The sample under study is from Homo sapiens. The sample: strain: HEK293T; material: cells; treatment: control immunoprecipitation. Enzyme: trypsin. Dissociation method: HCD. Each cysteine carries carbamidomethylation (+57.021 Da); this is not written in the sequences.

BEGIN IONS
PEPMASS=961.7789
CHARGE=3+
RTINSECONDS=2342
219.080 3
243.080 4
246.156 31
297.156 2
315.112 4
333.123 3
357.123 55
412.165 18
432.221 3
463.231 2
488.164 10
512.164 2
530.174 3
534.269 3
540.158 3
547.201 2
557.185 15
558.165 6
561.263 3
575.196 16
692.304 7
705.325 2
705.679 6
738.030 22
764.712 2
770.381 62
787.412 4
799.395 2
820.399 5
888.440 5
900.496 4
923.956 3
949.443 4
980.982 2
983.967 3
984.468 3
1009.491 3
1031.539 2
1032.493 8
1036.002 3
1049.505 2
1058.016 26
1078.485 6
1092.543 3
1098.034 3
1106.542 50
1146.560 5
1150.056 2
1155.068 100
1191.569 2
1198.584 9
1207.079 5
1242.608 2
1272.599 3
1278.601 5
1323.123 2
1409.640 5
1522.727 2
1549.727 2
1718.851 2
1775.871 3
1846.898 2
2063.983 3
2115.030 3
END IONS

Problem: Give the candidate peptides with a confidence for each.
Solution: [-17.0265]-QMNMSPPPGNAGPVIMSIEEKMEADAR 99%

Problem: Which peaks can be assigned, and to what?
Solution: 219.080 = internal MS, 243.080 = b2, 246.156 = y2, 315.112 = internal NMS-H2O, 333.123 = internal NMS, 357.123 = b3, 432.221 = y4, 463.231 = internal PPPGN, 488.164 = b4, 534.269 = internal PPPGNA, 547.201 = a5, 557.185 = b5-H2O, 558.165 = b5-NH3, 561.263 = y5, 575.196 = b5, 692.304 = y6, 705.325 = y12^2, 820.399 = y7, 888.440 = y16^2, 923.956 = y17^2, 949.443 = y8, 980.982 = y18^2, 1009.491 = y19^2, 1049.505 = y20-NH3^2, 1058.016 = y20^2, 1078.485 = y9, 1098.034 = y21-NH3^2, 1106.542 = y21^2, 1146.560 = y22-NH3^2, 1155.068 = y22^2, 1191.569 = y10, 1198.584 = y23^2, 1278.601 = y11, 1409.640 = y12, 1522.727 = y13, 1718.851 = y15, 1775.871 = y16, 1846.898 = y17, 2115.030 = y20

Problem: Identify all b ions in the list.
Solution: b2, b3, b4 and b5.